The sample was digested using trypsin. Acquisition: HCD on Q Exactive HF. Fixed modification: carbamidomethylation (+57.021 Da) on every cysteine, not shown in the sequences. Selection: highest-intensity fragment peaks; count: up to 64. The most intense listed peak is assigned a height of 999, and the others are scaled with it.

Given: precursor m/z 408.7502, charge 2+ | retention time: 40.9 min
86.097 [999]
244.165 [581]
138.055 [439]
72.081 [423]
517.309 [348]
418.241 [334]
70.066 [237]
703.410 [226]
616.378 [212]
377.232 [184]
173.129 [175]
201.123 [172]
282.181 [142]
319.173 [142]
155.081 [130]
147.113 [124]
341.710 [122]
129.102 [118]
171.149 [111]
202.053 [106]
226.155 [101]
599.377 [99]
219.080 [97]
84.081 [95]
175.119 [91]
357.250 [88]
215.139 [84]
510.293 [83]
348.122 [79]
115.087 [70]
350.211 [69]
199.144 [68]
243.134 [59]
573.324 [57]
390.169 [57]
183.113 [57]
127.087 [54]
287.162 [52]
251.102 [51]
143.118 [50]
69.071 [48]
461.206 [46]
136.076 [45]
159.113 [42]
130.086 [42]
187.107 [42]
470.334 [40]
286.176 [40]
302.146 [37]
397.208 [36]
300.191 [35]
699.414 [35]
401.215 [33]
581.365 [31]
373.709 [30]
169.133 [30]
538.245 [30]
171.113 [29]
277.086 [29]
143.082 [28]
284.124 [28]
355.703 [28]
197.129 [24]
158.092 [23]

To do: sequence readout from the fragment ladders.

Precursor (2+) at m/z 408.7502: neutral mass 815.486 Da.

The y ladder begins at 19.018 (water plus a proton) and is read from the C-terminus:
y1 175.119: +156.101 = R
y3 319.173: +144.054 = possibly G + S (order not shown)
y4 418.241: +99.068 = V
y5 517.309: +99.068 = V
y6 616.378: +99.069 = V
y7 703.410: +87.032 = S
Gap between the last y ion and the whole peptide (MH+): 113.08 = L/I

For the b series, read from the N-terminus and start from a proton (1.007):
b2 201.123: +200.116 = possibly L/I + S, or T + V (order not shown)
b3 300.191: +99.068 = V

Partial sequence: LSVVV[144.054 Da]R. I and L are not distinguished.

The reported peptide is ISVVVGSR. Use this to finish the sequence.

- GS: calculated 144.053, observed 144.054
The whole peptide comes to 815.487 Da, against 815.486 measured.

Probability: 99%
Assigned peaks: y1 (175.119), y3 (319.173), y4 (418.241), y5 (517.309), y6 (616.378), y7 (703.410), b2 (201.123), b3 (300.191), y1-NH3 (158.092), y3-NH3 (302.146), y4-NH3 (401.215), b2-H2O (183.113), b3-H2O (282.181), a2 (173.129), int(SV-CO) (159.113), int(VV-CO) (171.149), int(SV) (187.107), int(VV) (199.144), int(SVV) (286.176), immonium V (72.081), immonium L/I (86.097)
Probably mixed in: AM[Oxidation]ELLPK, charge 2, m/z 409.23; its peaks: y1 (147.113), b2 (219.080), y2 (244.165), b3 (348.122), y3 (357.250), b4 (461.206), y4 (470.334), y5 (599.377)